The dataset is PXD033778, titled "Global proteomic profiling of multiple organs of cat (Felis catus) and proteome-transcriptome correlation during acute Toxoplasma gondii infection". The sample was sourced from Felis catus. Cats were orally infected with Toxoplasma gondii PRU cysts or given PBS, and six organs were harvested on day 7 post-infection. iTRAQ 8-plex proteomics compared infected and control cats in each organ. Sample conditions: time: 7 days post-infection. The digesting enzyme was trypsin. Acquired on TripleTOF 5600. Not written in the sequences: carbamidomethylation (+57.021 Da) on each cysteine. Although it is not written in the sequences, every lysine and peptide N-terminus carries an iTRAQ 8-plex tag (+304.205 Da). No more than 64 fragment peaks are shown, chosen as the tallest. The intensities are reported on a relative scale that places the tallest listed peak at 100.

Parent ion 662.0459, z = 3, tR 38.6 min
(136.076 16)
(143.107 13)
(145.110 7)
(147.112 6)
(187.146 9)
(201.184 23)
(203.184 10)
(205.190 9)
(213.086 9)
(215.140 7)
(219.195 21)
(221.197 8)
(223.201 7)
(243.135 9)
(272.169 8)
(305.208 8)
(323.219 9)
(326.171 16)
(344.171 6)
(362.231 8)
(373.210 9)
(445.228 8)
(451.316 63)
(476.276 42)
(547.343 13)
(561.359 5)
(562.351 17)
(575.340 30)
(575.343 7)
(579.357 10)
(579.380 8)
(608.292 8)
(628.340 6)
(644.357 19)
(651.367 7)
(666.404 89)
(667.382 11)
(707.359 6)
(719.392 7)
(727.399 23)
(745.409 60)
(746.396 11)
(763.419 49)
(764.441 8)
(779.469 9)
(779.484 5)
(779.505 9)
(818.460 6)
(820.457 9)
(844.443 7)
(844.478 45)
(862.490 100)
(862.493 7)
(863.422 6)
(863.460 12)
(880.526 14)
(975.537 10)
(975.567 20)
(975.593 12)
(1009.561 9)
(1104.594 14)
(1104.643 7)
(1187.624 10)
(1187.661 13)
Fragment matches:
* 243.135 = int(IE)
* 305.208 = whole tag
* 362.231 = b1
* 451.316 = y1
* 476.276 = b2
* 547.343 = a3
* 561.359 = y2-H2O
* 562.351 = y2-NH3
* 575.343 = b3
* 579.380 = y2
* 644.357 = b4-H2O
* 666.404 = y3
* 745.409 = b5-H2O
* 746.396 = b5-NH3
* 763.419 = b5
* 779.484 = y4
* 844.478 = b6-H2O
* 862.493 = b6
* 880.526 = y5
* 975.567 = b7
* 1009.561 = y6
* 1104.594 = b8
* 1104.643 = y7-H2O
* 1187.661 = b9-H2O
Match: GNVSTVIETISQK (probable, 90%)
Modifications: only the fixed ones
Chemical formula: C72[13C]14H150N22[15N]2O28
Monoisotopic mass: 1983.1462 Da
Precursor error: -15.3 ppm
Share of listed intensity explained: 52%
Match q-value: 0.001
Species: Felis catus